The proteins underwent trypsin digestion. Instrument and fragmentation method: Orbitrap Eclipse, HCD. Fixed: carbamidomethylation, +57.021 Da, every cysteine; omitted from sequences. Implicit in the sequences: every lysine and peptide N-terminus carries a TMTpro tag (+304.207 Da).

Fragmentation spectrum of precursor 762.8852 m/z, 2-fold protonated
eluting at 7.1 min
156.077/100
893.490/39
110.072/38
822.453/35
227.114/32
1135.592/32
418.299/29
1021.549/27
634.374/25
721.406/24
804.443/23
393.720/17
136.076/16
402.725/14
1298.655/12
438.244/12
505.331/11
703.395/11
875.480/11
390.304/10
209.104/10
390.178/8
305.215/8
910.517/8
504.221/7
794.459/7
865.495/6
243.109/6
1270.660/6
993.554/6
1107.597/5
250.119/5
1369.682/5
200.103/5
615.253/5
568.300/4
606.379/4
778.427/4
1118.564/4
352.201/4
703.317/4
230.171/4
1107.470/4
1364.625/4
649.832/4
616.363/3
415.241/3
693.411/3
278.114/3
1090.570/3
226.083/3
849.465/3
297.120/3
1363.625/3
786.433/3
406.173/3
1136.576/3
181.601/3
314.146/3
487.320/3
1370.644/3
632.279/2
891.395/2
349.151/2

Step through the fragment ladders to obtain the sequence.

At charge 2+, a precursor m/z of 762.8852 gives a neutral mass of 1523.756 Da.

y ladder, starting at 19.018 for water plus a proton, read from the C-terminus:
y1 156.077: +137.059 = H
y2 227.114: +71.037 = A
y3 390.178: +163.064 = Y
y4 504.221: +114.043 = N
y5 632.279: +128.058 = Q
y6 703.317: +71.038 = A
y8 891.395: +188.078 = a gap, perhaps G + M, or S + T
y10 1107.470: +216.075 = a gap, perhaps D + T, or E + S
The gap from the last y ion to the whole peptide (MH+) is 417.29, which corresponds to L/I with the terminal +304.21

b series, reading in from the N-terminus, initial value a proton (1.007):
b1 418.299: +417.292 = L/I with the terminal +304.21
b2 505.331: +87.032 = S
b3 634.374: +129.043 = E
b4 721.406: +87.032 = S
b5 822.453: +101.047 = T
b6 893.490: +71.037 = A
b7 1021.549: +128.059 = Q
b8 1135.592: +114.043 = N
b9 1298.655: +163.063 = Y
b10 1369.682: +71.027 = A
Last b ion to MH+ minus water: 137.07 = H

The matching peptide is ISESTAQNYAH; 1523.754 Da is its calculated mass. The masses do not tell L from I, so that choice is not read from the ladders.

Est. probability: 99%
Fragment annotation: 110.072 (imm(H)) | 136.076 (imm(Y)) | 156.077 (y1) | 200.103 (int AQ) | 209.104 (y2-18) | 227.114 (y2) | 243.109 (int QN) | 250.119 (int NY-28) | 278.114 (int NY) | 305.215 (tag ion) | 314.146 (int AQN) | 349.151 (int NYA) | 390.178 (y3) | 390.304 (a1) | 406.173 (int QNY) | 418.299 (b1) | 487.320 (b2-18) | 504.221 (y4) | 505.331 (b2) | 606.379 (a3) | 615.253 (y5-17) | 616.363 (b3-18) | 632.279 (y5) | 634.374 (b3) | 693.411 (a4) | 703.317 (y6) | 703.395 (b4-18) | 721.406 (b4) | 794.459 (a5) | 804.443 (b5-18) | 822.453 (b5) | 865.495 (a6) | 875.480 (b6-18) | 891.395 (y8) | 893.490 (b6) | 993.554 (a7) | 1021.549 (b7) | 1107.470 (y10) | 1107.597 (a8) | 1118.564 (b8-17) | 1135.592 (b8) | 1270.660 (a9) | 1298.655 (b9) | 1369.682 (b10)